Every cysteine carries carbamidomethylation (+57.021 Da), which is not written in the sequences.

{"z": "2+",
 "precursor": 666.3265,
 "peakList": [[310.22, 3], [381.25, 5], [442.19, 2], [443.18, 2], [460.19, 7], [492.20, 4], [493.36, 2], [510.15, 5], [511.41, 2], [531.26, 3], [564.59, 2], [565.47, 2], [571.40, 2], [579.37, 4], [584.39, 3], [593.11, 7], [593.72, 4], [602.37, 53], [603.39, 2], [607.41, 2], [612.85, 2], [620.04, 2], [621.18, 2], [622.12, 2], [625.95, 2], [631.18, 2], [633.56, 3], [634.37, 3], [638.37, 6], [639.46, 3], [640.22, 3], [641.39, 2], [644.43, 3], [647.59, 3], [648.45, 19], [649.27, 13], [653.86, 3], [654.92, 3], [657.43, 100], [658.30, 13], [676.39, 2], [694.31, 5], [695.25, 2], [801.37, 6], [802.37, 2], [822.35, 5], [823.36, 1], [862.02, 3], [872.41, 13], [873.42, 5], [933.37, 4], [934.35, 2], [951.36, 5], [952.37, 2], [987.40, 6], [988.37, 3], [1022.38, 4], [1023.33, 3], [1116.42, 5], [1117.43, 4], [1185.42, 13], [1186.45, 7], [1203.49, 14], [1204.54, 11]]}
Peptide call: KSEDAYKEAYK, near certain, 99%
PTMs: none
Chemical formula: C59H90N14O21
Error: -1.5 ppm
Intensity explained: 70%
Bond coverage: 10 of 10
Fragment matches: 657.43 (prec-H2O++); 602.37 (y10++); 1203.49 (y10); 1185.42 (b10); 872.41 (y7); 1204.54 (y10 isotope); 460.19 (b4); 987.40 (y8); 801.37 (y6); 638.37 (y5); 381.25 (y3); 873.42 (y7 isotope); 694.31 (b6); 510.15 (y4); 1116.42 (y9); 951.36 (b8); 822.35 (b7); 1022.38 (b9); 492.20 (y4-H2O); 933.37 (b8-H2O); 988.37 (y8 isotope); 1023.33 (b9 isotope); 310.22 (y2); 639.46 (y5 isotope); 531.26 (b5); 802.37 (y6 isotope); 442.19 (b4-H2O); 695.25 (b6 isotope); 952.37 (b8 isotope); 823.36 (b7 isotope)

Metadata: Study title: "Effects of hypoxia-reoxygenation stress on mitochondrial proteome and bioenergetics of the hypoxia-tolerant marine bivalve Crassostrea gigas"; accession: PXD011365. The biological material was derived from Magallana gigas. Conditions of this sample: material: gill mitochondria; extract: phosphoprotein-enriched mitochondrial proteins. Digestion enzyme: trypsin. Fragment masses are of low resolution, good to about 0.5 m/z.